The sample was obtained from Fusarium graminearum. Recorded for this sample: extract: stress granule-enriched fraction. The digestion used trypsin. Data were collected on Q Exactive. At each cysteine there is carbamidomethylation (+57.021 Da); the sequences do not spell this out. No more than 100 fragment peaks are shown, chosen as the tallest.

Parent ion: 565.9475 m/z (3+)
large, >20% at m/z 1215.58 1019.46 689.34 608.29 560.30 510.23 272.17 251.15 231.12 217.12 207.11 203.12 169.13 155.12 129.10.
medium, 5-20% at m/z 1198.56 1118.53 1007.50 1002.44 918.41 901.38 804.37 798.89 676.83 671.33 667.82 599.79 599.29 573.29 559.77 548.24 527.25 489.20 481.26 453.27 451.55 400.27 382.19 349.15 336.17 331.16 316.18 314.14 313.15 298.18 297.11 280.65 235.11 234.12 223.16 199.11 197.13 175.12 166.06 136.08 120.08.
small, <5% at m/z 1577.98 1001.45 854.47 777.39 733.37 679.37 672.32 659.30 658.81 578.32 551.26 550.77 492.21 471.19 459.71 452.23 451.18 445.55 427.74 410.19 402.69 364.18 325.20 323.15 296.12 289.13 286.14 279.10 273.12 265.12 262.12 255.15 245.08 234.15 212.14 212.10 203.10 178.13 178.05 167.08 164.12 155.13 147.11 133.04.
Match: VMLHPVTNDECKPR 0.99
Monoisotopic mass: 1694.8232 Da | Explained intensity: 64% | Protein match: Uncharacterized protein (FUG_LOCUS35006, A0A2H3FJ89) | Position in protein: 337-350
What each peak is:
133.04	C(cam) immonium
169.13	int(PV-28)
175.12	y1
197.13	int(PV)
203.12	a2
223.16	int(LH-28)
231.12	b2
245.08	int(DE)
251.15	int(LH)
255.15	y2-17
272.17	y2
280.65	y4^2
289.13	int(CK)
298.18	int(PVT)
336.17	y5-18^2
382.19	int(MLH)
400.27	y3
402.69	y6^2
451.55	y11^3
453.27	a4
459.71	y7^2
481.26	b4
510.23	y8^2
527.25	int(PVTND)
550.77	y9-18^2
551.26	y9-17^2
559.77	y9^2
560.30	y4
578.32	b5
599.29	y10-18^2
599.79	y10-17^2
608.29	y10^2
667.82	y11-18^2
671.33	y5-18
676.83	y11^2
689.34	y5
733.37	y12^2
798.89	y13^2
804.37	y6
901.38	y7-17
918.41	y7
1001.45	y8-18
1002.44	y8-17
1007.50	b9
1019.46	y8
1118.53	y9
1198.56	y10-17
1215.58	y10